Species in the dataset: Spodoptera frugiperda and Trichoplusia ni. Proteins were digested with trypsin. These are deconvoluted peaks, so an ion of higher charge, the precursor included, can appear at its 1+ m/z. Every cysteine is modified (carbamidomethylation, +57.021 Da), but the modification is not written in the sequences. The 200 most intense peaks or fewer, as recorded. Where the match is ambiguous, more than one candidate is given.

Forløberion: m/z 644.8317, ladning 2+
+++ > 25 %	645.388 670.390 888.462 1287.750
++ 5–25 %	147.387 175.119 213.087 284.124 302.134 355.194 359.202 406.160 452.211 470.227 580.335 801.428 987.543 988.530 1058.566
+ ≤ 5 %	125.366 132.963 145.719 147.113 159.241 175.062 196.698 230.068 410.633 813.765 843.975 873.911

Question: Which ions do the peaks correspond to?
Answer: 175.119 is y1 | 213.087 is b2-H2O | 284.124 is b3-H2O | 302.134 is b3 | 359.202 is y3 | 470.227 is b5-H2O | 670.390 is y6 | 801.428 is y7 | 888.462 is y8 | 1058.566 is y10

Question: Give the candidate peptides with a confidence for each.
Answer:
1. ETAVSMPLTPSR, 99%